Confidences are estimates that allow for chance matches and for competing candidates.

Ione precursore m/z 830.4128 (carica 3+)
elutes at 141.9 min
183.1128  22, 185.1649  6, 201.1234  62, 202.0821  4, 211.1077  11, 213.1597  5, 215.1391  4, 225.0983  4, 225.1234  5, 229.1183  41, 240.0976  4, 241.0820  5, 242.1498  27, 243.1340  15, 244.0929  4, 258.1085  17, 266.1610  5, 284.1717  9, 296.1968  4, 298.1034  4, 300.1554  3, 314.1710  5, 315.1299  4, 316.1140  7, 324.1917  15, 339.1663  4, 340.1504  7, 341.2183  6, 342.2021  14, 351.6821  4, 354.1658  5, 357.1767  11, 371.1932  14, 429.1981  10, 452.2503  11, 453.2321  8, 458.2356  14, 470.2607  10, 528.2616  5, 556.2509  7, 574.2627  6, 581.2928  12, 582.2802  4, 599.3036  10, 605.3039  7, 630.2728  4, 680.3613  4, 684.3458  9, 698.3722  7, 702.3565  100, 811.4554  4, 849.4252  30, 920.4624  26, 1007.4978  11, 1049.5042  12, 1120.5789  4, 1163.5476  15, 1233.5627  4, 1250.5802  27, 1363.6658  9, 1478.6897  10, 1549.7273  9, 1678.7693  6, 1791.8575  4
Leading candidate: EVLQEVLEADLSNEAFPFSSHK [99%]
PTMs: none
Chemical formula: C111H169N27O38
Monoisotopic mass: 2488.2122 Da
Mass error: +1.8 ppm
Share of listed intensity explained: 90%
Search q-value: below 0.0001
Source protein: Sarcosine dehydrogenase, mitochondrial (sardh, A0A8C4NZ72)
Protein positions: 689-710
Species: Dicentrarchus labrax
Precursor neutral mass: 2488.217 Da
Residues whose order the peaks leave open: E1-V2, H21-K22
Peak labels:
183.1128  22 <n/a>, 185.1649  6 <VL-CO internal>, 201.1234  62 <a2>, 202.0821  4 <SN internal>, 211.1077  11 <b2-H2O>, 213.1597  5 <VL internal>, 215.1391  4 <LE-CO internal>, 225.0983  4 <SH internal>, 225.1234  5 <LE-H2O internal>, 229.1183  41 <b2>, 240.0976  4 <QE-H2O internal>, 241.0820  5 <n/a>, 242.1498  27 <LQ internal>, 243.1340  15 <LE internal>, 244.0929  4 <NE internal>, 258.1085  17 <QE internal>, 266.1610  5 <y2-H2O>, 284.1717  9 <y2>, 296.1968  4 <n/a>, 298.1034  4 <EAD-H2O internal>, 300.1554  3 <ADL internal>, 314.1710  5 <LEA internal>, 315.1299  4 <NEA internal>, 316.1140  7 <EAD internal>, 324.1917  15 <b3-H2O>, 339.1663  4 <QEV-H2O internal>, 340.1504  7 <n/a>, 341.2183  6 <VLQ internal>, 342.2021  14 <b3>, 351.6821  4 <y6²⁺>, 354.1658  5 <n/a>, 357.1767  11 <QEV internal>, 371.1932  14 <LQE internal>, 429.1981  10 <LEAD internal>, 452.2503  11 <b4-H2O>, 453.2321  8 <b4-NH3>, 458.2356  14 <y4>, 470.2607  10 <b4>, 528.2616  5 <n/a>, 556.2509  7 <PFSSH internal>, 574.2627  6 <n/a>, 581.2928  12 <b5-H2O>, 582.2802  4 <y10²⁺>, 599.3036  10 <b5>, 605.3039  7 <y5>, 630.2728  4 <n/a>, 680.3613  4 <b6-H2O>, 684.3458  9 <y6-H2O>, 698.3722  7 <b6>, 702.3565  100 <y6>, 811.4554  4 <b7>, 849.4252  30 <y7>, 920.4624  26 <y8>, 1007.4978  11 <n/a>, 1049.5042  12 <y9>, 1120.5789  4 <n/a>, 1163.5476  15 <y10>, 1233.5627  4 <y11-NH3>, 1250.5802  27 <y11>, 1363.6658  9 <y12>, 1478.6897  10 <y13>, 1549.7273  9 <y14>, 1678.7693  6 <y15>, 1791.8575  4 <y16>

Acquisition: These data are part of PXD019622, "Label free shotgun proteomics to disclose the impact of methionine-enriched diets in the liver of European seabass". Species of origin: Dicentrarchus labrax. Experimental condition: material: liver; time: 85 days of feeding. The proteins were cleaved with trypsin. Instrument used: Q Exactive.